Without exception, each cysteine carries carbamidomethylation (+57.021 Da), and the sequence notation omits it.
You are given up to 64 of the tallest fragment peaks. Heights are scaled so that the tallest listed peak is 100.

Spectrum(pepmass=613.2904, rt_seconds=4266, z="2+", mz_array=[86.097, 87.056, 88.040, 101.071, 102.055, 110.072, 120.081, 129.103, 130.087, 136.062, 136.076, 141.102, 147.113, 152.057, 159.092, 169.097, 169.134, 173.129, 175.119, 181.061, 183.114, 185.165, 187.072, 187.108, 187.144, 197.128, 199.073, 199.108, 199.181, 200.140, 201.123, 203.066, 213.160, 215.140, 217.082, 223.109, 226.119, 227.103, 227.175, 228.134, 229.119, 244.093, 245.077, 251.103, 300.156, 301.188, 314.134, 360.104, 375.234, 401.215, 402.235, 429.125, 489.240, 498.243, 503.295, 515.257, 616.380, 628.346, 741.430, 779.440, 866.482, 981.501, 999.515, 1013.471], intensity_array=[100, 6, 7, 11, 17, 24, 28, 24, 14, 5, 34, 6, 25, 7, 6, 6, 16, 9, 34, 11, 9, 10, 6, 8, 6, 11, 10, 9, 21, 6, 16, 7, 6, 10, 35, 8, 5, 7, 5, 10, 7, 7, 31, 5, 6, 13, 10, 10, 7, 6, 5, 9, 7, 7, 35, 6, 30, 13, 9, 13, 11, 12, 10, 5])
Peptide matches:
  DEDSYLGATVR (prob. 0.99)
Modifications: none | Elemental formula: C51H80N14O21 | Monoisotopic mass: 1224.5622 Da | Mass error: +3.3 ppm | Backbone bonds with an ion: 7 of 10 | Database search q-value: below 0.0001 | Source protein: MAGUK p55 subfamily member 5 (magu-2, A0A3B1DQX2) | Residues the ladder does not order: D1-E2, G7-A8, T9-V10
Peak labels: imm. L/I at 86.10; y(5) at 503.30; a(2) at 217.08; y(1) at 175.12; imm. Y at 136.08; b(2) at 245.08; y(6) at 616.38; imm. E at 102.06; internal-TV at 201.12; y(7) at 779.44; y(9) at 981.50; y(8) at 866.48; b(3) at 360.10; b(4)-H2O at 429.13; internal-TV-CO at 173.13; internal-TV-H2O at 183.11; internal-SY-CO at 223.11; a(1) at 88.04; internal-DS at 203.07; y(3) at 375.23; internal-SY at 251.10

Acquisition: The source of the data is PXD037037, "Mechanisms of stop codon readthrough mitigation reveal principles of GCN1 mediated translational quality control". The study's record names Caenorhabditis elegans and Homo sapiens. The peptides result from digestion with trypsin. MS instrument: Q Exactive HF | fragmentation: HCD.